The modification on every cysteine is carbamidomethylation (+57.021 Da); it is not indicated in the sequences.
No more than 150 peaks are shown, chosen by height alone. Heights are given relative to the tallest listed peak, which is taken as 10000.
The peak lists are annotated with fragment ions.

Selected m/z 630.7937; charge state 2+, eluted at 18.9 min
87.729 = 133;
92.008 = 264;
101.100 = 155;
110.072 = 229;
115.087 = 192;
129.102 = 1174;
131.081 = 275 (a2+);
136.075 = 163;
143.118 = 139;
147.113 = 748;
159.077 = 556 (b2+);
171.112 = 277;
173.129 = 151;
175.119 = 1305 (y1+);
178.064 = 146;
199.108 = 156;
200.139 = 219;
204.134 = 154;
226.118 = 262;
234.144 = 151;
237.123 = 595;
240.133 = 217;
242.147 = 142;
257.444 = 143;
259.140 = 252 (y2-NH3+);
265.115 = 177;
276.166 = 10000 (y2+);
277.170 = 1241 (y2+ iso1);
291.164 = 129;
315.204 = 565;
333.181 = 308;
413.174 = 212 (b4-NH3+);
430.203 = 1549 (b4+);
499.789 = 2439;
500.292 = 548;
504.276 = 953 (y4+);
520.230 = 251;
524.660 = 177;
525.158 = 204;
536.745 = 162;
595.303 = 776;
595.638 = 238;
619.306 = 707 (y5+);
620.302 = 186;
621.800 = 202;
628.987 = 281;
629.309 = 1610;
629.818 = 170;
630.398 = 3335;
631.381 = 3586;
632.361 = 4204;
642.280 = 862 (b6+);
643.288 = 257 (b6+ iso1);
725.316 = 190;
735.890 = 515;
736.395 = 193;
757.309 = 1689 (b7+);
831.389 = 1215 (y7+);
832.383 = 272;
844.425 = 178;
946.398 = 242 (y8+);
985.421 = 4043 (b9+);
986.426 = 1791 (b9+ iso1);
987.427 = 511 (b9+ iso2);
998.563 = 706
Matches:
- SARDPDDLDTR, probability 0.99
PTMs: none
Monoisotopic mass: 1259.5742 Da
Precursor mass error: -1.1 ppm
Cleavages seen: 7 of 10
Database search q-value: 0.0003
Precursor neutral mass: 1259.573 Da

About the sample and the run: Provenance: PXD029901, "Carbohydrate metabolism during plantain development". The sample originates from Musa AAB Group. Recorded for this sample: material: fruit pulp; extract: phenol extraction, ammonium acetate precipitation, tryptic digest. The peptides come from proteins digested with trypsin. The instrument in this experiment was Q Exactive.